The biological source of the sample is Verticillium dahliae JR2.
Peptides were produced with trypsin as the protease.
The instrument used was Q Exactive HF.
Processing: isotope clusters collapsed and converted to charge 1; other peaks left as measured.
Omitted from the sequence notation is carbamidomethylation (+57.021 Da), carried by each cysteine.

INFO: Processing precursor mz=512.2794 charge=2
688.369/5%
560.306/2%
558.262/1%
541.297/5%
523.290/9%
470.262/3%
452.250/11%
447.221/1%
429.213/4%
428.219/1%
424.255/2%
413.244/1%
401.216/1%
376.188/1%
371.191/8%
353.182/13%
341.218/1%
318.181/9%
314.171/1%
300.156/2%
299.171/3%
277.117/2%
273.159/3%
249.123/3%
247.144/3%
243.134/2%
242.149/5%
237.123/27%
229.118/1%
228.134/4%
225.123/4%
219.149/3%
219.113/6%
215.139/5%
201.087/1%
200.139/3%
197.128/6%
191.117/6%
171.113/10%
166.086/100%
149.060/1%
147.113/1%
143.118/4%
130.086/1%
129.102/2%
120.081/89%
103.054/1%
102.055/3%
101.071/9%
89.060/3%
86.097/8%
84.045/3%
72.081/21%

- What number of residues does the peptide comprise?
  9 residues long.

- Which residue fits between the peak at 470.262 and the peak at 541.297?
  Between the peaks lies a gap of 71.035, matching alanine (A), for which the residue mass is 71.037.

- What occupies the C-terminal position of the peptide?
  F (phenylalanine).

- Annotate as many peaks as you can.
  166.086 -> y1; 120.081 -> imm. F; 237.123 -> y2; 72.081 -> imm. V; 353.182 -> b3-H2O; 452.250 -> b4-H2O; 171.113 -> int VA; 101.071 -> imm. Q; 523.290 -> b5-H2O; 318.181 -> y3-H2O; 371.191 -> b3; 86.097 -> imm. L/I; 219.113 -> y2-H2O; 215.139 -> a2; 688.369 -> b6; 541.297 -> b5; 242.149 -> int LQ; 143.118 -> int VA-CO; 228.134 -> int QV; 225.123 -> b2-H2O; 219.149 -> int FV-CO; 247.144 -> int FV; 200.139 -> int QV-CO; 299.171 -> int QVA; 102.055 -> a1; 84.045 -> imm. E-H2O; 470.262 -> b4; 243.134 -> b2; 341.218 -> int LQV

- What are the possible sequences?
  ELQVAFVAF
Posterior probability: 99%
Runners-up: none

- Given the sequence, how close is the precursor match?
  Computed m/z 512.2791, giving +0.6 ppm error.

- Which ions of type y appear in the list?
  y1 and y2.